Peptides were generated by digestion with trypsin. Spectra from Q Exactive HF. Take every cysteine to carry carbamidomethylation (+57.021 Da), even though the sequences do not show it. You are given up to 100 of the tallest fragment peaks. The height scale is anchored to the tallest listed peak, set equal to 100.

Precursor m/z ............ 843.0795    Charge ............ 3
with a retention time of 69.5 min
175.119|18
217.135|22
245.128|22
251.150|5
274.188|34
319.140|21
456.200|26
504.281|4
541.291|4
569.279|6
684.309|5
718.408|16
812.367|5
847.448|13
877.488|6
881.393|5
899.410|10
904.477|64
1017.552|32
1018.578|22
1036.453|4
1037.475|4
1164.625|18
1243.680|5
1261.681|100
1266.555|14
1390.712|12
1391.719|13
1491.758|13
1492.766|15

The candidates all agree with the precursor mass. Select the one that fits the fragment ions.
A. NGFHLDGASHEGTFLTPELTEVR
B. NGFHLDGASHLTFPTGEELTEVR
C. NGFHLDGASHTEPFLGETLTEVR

C = NGFHLDGASHTEPFLGETLTEVR. For the b and y ions, the match counts are 11 for A, 11 for B and 19 for C.

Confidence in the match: 0.99
Annotation: 175.119: y1+, 217.135: int PF-CO, 245.128: int PF, 251.150: int HL, 274.188: y2+, 319.140: b3+, 456.200: b4+, 504.281: y4+, 541.291: a5+, 569.279: b5+, 684.309: b6+, 718.408: y6+, 812.367: b8+, 847.448: y7+, 881.393: b9-H2O+, 899.410: b9+, 904.477: y8+, 1017.552: y9+, 1036.453: b10+, 1164.625: y10+, 1243.680: y11-H2O+, 1261.681: y11+, 1266.555: b12+, 1390.712: y12+, 1391.719: y12+ M+1, 1491.758: y13+, 1492.766: y13+ M+1